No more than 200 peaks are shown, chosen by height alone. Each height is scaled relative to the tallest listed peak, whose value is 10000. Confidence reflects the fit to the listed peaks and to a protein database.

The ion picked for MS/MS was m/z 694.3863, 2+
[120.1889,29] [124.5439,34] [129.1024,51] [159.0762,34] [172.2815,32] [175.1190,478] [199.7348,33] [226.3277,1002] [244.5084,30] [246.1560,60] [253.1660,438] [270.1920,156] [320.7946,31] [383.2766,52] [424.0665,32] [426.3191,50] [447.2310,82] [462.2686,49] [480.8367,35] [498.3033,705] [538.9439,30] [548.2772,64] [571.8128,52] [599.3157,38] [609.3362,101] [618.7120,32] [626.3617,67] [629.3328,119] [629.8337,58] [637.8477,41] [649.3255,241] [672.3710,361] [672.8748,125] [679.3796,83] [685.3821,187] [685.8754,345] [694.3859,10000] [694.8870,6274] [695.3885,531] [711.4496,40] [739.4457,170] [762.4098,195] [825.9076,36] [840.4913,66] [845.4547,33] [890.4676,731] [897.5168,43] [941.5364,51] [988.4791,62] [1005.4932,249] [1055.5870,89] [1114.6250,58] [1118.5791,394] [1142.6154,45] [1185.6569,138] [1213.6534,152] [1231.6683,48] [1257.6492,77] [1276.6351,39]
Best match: LRLDQLTTNSAR, 0.99
PTMs: none | Formula: C57H102N20O20 | Calculated mass: 1386.7579 Da | Precursor mass error: +0.1 ppm | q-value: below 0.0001 | Source protein: Glial fibrillary acidic protein (Gfap, P47819) | Residues: 123-134 | Measured neutral mass: 1386.758 Da | Order not fixed by the main ion series: none
Assigned peaks: 159.0762: internal-SA, 175.1190: y1, 246.1560: y2, 253.1660: b2-17, 270.1920: b2, 383.2766: b3, 447.2310: y4, 462.2686: b8-18^2, 498.3033: b4, 548.2772: y5, 571.8128: b10^2, 609.3362: b5-17, 626.3617: b5, 629.3328: y11-17^2, 629.8337: y11-17^2+i, 637.8477: y11^2, 649.3255: y6, 685.3821: p-18^2, 685.8754: p-17^2, 694.3859: p^2, 694.8870: p^2+i, 695.3885: p^2+2i, 711.4496: a6, 739.4457: b6, 762.4098: y7, 840.4913: b7, 890.4676: y8, 941.5364: b8, 1005.4932: y9, 1055.5870: b9, 1114.6250: a10, 1118.5791: y10, 1142.6154: b10, 1185.6569: a11, 1213.6534: b11, 1257.6492: y11-17

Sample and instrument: Species of origin: Rattus norvegicus. The study asks how androgen deprivation by orchiectomy changes the visual cortex proteome of male Brown Norway rats. It also tests whether brain-targeted estradiol delivery from DHED prodrug eye drops reverses these changes. The discovery comparison is intact (naive) versus orchiectomized rats, n=5 each; a second set compares orchiectomized rats given DHED or vehicle eye drops for 21 days. The digest was prepared with trypsin. Tandem mass spectra were obtained on Orbitrap Exploris 480.